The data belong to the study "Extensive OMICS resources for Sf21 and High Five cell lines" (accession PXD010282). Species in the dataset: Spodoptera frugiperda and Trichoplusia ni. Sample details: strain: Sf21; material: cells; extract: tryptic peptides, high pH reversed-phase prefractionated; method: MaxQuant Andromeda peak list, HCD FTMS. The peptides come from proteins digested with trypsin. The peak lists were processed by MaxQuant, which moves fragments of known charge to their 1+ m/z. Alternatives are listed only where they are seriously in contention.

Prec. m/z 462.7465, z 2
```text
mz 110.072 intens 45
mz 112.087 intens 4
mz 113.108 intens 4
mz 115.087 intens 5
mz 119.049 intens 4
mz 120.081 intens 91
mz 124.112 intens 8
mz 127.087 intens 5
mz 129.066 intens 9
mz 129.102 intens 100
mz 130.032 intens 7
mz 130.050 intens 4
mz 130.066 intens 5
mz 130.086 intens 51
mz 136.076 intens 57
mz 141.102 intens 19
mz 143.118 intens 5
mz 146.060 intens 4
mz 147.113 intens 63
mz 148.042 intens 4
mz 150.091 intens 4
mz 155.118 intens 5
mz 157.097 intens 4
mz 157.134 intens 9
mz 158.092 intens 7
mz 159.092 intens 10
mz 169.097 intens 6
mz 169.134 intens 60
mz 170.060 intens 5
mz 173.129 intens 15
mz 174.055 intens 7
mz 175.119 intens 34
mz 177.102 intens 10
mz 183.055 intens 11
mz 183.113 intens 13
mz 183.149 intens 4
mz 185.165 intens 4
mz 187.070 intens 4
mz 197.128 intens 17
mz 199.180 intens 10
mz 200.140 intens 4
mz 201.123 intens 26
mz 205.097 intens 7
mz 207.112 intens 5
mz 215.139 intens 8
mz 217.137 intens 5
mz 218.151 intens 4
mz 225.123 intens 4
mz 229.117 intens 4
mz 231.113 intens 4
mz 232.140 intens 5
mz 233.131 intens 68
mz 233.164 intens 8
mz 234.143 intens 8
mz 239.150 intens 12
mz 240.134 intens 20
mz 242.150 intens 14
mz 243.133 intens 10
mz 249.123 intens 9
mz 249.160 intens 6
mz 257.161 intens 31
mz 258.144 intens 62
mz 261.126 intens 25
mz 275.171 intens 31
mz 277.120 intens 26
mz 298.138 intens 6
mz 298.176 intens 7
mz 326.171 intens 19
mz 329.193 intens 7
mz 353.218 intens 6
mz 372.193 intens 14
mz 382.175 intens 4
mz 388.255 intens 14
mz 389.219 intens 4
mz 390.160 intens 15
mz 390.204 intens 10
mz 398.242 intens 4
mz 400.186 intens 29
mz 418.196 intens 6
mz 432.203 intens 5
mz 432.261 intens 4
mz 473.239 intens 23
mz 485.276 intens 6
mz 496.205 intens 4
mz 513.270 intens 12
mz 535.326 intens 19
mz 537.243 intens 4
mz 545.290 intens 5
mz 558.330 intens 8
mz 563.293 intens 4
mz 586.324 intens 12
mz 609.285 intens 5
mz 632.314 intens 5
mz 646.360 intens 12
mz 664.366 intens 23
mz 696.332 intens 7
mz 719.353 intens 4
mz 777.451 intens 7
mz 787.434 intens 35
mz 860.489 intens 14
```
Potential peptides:
#1 M(ox)LEFIQK | about even, 50%
#2 M(ox)IEFIQK | about even, 50%
Leucine and isoleucine cannot be told apart here.
Neutral mass: 923.478 Da
Annotated peaks (top candidate):
immonium F: 120.08
y_1-H2O: 129.10
y_1-NH3: 130.09
y_1: 147.11
b_2-CH4SO: 197.13
a_2: 233.13
y_2-H2O: 257.16
y_2-NH3: 258.14
b_2: 261.13
y_2: 275.17
b_3-CH4SO: 326.17
internal LEF-H2O: 372.19
y_3: 388.26
internal FIQ: 389.22
internal LEF: 390.20
b_4-CH4SO: 473.24
y_4: 535.33
b_4: 537.24
b_5-CH4SO: 586.32
b_5-H2O: 632.31
y_5-H2O: 646.36
y_5: 664.37
y_6: 777.45